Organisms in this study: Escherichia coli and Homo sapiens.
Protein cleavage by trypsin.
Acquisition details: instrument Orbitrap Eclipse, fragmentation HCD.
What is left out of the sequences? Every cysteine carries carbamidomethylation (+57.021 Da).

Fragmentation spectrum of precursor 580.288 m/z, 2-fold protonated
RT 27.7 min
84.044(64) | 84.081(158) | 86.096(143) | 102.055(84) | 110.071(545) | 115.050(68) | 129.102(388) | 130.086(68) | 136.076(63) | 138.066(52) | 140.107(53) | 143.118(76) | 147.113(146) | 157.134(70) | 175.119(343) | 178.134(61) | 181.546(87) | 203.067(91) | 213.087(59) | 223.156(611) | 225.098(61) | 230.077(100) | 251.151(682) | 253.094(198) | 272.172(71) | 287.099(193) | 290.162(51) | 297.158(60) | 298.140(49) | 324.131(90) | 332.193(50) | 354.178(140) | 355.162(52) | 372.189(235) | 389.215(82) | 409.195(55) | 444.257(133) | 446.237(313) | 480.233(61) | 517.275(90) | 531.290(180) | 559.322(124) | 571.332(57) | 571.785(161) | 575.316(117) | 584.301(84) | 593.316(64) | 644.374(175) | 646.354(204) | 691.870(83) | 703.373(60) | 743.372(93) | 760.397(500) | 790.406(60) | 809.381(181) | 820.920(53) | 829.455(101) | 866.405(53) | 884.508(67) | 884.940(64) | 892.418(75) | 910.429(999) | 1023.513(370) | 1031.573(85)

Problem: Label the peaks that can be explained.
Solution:
* 147.113 = y1
* 332.193 = y3
* 389.215 = y4
* 446.237 = y5
* 559.322 = y6
* 646.354 = y7
* 760.397 = y8
* 115.050 = b2
* 230.077 = b3
* 287.099 = b4
* 129.102 = y1-H2O
* 130.086 = y1-NH3
* 372.189 = y4-NH3
* 743.372 = y8-NH3
* 84.044 = Q-NH3 immonium
* 84.081 = K-NH3 immonium
* 86.096 = L/I immonium

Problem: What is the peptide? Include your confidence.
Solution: GGDGINSIGGGQK
Confidence: 99%
Another precursor seems to contribute: HLTYENVER/2 at m/z 580.79, with y1 175.119, b2 251.151, y4 517.275, y6 809.381, y7 910.429, y8 1023.513